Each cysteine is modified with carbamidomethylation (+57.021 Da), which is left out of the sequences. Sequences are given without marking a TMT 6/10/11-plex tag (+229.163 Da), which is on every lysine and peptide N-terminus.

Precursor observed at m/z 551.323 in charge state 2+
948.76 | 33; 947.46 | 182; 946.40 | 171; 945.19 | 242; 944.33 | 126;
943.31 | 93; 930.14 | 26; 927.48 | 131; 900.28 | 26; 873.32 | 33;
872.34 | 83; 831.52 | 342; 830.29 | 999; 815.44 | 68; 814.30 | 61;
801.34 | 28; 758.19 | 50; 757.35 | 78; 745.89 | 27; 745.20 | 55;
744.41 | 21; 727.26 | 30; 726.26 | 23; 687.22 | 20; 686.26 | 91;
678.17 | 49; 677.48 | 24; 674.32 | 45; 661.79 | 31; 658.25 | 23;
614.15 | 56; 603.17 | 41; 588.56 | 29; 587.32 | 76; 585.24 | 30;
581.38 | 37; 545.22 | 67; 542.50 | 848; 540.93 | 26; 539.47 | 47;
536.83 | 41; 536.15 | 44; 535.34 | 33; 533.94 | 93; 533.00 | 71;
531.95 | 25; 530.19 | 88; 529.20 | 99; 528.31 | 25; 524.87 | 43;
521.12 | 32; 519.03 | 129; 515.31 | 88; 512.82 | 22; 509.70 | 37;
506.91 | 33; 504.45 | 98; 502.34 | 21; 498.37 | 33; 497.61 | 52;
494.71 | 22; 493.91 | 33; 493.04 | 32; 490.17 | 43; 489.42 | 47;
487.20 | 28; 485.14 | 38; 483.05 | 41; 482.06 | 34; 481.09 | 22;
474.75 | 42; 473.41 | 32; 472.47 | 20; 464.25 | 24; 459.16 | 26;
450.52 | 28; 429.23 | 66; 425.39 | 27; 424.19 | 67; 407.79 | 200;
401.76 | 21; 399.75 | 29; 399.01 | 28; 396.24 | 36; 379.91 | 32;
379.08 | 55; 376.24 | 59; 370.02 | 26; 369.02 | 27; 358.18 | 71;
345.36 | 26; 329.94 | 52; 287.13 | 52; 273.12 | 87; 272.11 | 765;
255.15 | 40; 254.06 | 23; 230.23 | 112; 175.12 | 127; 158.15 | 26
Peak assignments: 175.12 is y_1, 515.31 is y_5, 815.44 is y_7, 287.13 is b_1, 424.19 is b_2, 587.32 is b_3, 686.26 is b_4, 757.35 is b_5, 407.79 is b_6^2, 927.48 is b_7, 396.24 is a_2, 542.50 is parent-H2O^2, 687.22 is b_4+i, 758.19 is b_5+i
Assignment: GHYVAGLR (confidence 95%)
PTMs: only the fixed ones
Monoisotopic mass: 1100.6294 Da
Cleavages seen: 7 of 7
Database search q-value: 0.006

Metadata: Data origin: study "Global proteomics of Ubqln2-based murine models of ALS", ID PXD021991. The study's record names Homo sapiens and Mus musculus. Enzymatic digestion was performed using trypsin. These are CID spectra. Expect fragment mass errors of up to 0.5 m/z.